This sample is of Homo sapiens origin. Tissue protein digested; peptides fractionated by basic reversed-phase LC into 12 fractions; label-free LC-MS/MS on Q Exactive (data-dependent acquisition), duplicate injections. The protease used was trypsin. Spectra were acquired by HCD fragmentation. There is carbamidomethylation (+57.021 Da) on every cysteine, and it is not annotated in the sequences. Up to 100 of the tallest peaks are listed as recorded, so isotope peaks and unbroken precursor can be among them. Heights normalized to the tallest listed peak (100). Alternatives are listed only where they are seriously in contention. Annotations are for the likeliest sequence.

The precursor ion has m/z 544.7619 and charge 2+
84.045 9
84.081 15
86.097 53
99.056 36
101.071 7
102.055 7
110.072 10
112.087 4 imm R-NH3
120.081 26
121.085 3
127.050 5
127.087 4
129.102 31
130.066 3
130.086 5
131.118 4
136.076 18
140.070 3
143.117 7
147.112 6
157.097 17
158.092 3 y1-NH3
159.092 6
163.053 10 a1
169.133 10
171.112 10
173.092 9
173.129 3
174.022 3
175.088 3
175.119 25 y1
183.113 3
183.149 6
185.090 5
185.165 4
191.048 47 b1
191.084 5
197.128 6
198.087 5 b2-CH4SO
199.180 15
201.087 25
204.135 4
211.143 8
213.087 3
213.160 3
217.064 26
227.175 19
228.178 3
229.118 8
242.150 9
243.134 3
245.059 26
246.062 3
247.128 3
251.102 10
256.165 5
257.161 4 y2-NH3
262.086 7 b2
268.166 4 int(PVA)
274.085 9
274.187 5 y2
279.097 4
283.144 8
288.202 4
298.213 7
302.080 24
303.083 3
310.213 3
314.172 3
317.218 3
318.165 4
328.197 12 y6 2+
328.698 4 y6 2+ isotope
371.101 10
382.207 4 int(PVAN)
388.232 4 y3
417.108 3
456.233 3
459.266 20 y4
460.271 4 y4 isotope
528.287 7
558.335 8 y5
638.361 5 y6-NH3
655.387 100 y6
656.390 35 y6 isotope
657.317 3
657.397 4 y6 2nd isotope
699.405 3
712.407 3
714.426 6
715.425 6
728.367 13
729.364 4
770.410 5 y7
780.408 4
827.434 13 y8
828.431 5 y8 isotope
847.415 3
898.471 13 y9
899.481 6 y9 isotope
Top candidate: (carb)-M(ox)AGDPVANVR, probability 0.99
Modified residues: carbamylation on the N-terminus and oxidation on M1 | Monoisotopic mass: 1087.5080 Da | Bonds covered: 9 of 9 | Species: Homo sapiens | Order not shown by the fragments: none